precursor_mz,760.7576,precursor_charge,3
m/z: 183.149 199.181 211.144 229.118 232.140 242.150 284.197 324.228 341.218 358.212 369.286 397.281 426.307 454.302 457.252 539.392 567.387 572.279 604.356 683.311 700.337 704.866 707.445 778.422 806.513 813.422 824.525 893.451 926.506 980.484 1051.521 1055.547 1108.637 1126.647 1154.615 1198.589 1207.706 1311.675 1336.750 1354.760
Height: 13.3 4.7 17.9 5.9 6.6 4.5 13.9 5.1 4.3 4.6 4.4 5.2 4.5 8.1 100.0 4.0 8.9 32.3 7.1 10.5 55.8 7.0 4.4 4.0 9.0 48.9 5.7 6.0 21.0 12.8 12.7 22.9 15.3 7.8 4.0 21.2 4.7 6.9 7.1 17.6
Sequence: IGLLGLGTVGSGTVEILQDPQGR (confidence 99%)
Formula: C99H170N28O33 | Error: +1.1 ppm | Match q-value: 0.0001 | Neutral mass: 2279.251 Da | Order taken from the database: I1-L3, G7-V9, G10-T13, P20-Q21, G22-R23
Fragment assignments:
232.140	y2
457.252	y4
572.279	y5
700.337	y6
813.422	y7
926.506	y8
1055.547	y9
1154.615	y10
284.197	b3
397.281	b4
454.302	b5
567.387	b6
824.525	b9
1126.647	b13
1354.760	b15
683.311	y6-NH3
707.445	b8-H2O
806.513	b9-H2O
1108.637	b13-H2O
1207.706	b14-H2O
1336.750	b15-H2O
369.286	a4
426.307	a5
539.392	a6
229.118	internal VE
242.150	internal LQ
341.218	internal GLLG

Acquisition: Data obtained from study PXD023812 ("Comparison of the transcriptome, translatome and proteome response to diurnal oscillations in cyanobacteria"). The material is from Synechocystis sp. PCC 6803 substr. GT-I. Sample details: strain: PCC 6803 substrain GT-I; material: cells; medium: BG-11; setting: turbidostat photobioreactor, artificial day-night light regime, 7% CO2. The sample was digested using trypsin. Spectra from Q Exactive HF, fragmentation method HCD.